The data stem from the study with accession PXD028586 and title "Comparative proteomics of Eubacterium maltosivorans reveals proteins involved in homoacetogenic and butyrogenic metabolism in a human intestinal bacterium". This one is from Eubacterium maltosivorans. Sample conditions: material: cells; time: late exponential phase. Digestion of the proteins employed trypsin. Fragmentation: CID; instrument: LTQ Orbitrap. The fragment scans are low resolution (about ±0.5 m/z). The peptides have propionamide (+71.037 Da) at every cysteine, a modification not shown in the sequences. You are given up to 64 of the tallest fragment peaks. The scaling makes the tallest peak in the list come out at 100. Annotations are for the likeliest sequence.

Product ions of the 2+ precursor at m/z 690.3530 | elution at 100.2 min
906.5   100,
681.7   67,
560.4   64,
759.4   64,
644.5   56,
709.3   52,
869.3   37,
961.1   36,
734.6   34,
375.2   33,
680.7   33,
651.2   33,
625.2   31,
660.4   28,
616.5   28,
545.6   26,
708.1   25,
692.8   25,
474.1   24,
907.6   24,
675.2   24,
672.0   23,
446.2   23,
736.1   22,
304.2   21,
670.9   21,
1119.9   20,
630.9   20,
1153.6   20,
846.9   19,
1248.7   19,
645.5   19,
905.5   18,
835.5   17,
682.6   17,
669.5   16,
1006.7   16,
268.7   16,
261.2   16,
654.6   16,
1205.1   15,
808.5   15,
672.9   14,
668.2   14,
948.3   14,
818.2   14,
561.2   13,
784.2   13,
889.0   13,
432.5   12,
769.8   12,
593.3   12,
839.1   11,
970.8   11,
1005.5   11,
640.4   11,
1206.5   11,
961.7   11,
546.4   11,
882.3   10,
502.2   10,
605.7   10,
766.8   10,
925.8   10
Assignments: 304.2: y2 +ER; 644.5: y5 +VLK; 759.4: y6 +D; 906.5: y7 +F; 1005.5: y8 +V; 560.4: y9²⁺ +N; 1248.7: y10 +E; 625.2: y10²⁺; 261.2: b2 +ME; 375.2: b3 +N; 474.1: b4 +V; 835.5: b7 +FDV; 446.2: a4; 593.3: a5; 681.7: parent-H2O²⁺; 645.5: y5+i; 907.6: y7+i
Possible peptides:
1. MENVFDVLKER - 0.99
PTMs: none | Explained intensity: 40% | Bond coverage: 8 of 10 | Protein match: Tyrosine--tRNA ligase (tyrS, A0A4P9C8D3) | Species: Eubacterium maltosivorans | Measured neutral mass: 1378.691 Da